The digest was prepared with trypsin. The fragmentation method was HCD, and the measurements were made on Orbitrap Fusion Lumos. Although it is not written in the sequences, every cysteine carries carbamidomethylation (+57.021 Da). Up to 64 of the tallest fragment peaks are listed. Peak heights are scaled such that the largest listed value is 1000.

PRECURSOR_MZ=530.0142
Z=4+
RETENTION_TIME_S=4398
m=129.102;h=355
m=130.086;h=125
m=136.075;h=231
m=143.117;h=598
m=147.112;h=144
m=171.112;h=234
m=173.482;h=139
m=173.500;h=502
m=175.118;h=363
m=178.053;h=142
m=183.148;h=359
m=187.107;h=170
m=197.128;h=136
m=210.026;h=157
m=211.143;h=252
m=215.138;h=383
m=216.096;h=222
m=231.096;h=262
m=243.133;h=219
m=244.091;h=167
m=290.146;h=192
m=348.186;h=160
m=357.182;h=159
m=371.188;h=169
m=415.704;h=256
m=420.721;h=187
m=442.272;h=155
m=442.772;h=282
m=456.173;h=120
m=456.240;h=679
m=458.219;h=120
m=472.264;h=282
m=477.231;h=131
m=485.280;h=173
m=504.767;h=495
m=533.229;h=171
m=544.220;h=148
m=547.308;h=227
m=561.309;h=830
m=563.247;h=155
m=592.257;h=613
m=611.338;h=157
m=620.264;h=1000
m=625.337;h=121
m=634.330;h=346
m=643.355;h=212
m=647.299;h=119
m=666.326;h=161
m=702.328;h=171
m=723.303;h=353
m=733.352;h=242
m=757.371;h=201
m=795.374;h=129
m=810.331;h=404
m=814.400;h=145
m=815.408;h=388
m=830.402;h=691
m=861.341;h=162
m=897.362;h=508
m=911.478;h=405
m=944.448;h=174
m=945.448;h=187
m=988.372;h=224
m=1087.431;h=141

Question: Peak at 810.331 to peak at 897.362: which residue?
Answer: Taking the difference yields 87.031, in agreement with serine (S), residue mass 87.032.

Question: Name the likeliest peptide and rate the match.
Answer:
1) KFAQEHVAPLVSSMDENSK (99%)

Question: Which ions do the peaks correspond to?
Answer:
147.112  y1
348.186  y3
477.231  y4
592.257  y5
723.303  y6
810.331  y7
897.362  y8
757.371  y14²⁺
371.188  b6²⁺
420.721  b7²⁺
911.478  b8
456.240  b8²⁺
504.767  b9²⁺
561.309  b10²⁺
129.102  y1-H2O
130.086  y1-NH3
Looks chimeric with: AVTELNEPLSNEDR, charge 3, m/z 529.59; its peaks: b2 171.112, y1 175.118, y2 290.146, y4 533.229, y5 620.264, y6 733.352, y7 830.402